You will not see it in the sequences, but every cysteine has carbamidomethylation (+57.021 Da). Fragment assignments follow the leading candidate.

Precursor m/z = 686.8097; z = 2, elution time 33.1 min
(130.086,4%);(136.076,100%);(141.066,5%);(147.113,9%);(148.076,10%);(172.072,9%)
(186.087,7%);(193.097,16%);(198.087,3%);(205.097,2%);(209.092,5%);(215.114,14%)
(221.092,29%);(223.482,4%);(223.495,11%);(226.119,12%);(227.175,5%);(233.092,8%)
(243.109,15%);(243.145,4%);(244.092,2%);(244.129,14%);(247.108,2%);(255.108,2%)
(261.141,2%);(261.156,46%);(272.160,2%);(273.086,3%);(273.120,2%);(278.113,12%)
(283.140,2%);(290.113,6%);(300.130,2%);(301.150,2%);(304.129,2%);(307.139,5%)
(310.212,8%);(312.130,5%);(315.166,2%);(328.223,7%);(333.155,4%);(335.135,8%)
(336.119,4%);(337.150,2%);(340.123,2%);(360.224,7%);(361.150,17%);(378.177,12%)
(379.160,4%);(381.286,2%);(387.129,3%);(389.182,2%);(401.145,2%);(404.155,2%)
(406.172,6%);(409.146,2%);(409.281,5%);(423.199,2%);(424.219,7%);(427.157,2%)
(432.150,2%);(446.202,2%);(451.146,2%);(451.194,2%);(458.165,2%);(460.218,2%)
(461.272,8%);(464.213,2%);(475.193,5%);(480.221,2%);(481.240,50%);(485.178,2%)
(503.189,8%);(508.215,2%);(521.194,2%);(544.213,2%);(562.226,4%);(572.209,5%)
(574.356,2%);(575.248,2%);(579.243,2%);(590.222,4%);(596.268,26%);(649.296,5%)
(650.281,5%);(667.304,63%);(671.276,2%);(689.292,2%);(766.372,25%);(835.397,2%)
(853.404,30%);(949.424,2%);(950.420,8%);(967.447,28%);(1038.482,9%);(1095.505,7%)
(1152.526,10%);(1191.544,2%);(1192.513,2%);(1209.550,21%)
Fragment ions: y1 = 147.113, y2 = 261.156, y3 = 424.219, y4 = 481.240, y5 = 596.268, y6 = 667.304, y7 = 766.372, y8 = 853.404, y9 = 967.447, y10 = 1038.482, y11 = 1095.505, y12 = 1152.526, y13 = 1209.550, b2 = 221.092, b3 = 278.113, b4 = 335.135, b5 = 406.172, y1-NH3 = 130.086, y2-H2O = 243.145, y2-NH3 = 244.129, y4-NH3 = 464.213, y5-NH3 = 579.243, y6-H2O = 649.296, y6-NH3 = 650.281, y8-H2O = 835.397, y9-NH3 = 950.420, y13-H2O = 1191.544, y13-NH3 = 1192.513, b6-NH3 = 503.189, b7-NH3 = 590.222, b8-NH3 = 689.292, a2 = 193.097, a4 = 307.139, a5 = 378.177, internal GGG = 172.072, internal AN = 186.087, internal GAN = 243.109, internal ADG = 244.092, internal ANS-H2O = 255.108, internal ANS = 273.120, internal NSV-H2O = 283.140, internal GGAN = 300.130, internal NSV = 301.150, internal DGY = 336.119, imm. Y = 136.076
Suggested sequence: YGGGANSVADGYNK - 99%
Calculated mass: 1371.6055 Da
Precursor mass error: -0.5 ppm
Cleavages seen: 13 of 13
Taxon: Cajanus cajan
Neutral mass: 1371.605 Da

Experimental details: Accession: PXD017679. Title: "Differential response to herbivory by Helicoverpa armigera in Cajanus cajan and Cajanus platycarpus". Species of origin: Cajanus cajan. Conditions of this sample: material: leaf. Proteolysis was carried out with trypsin. The instrument used was Q Exactive HF.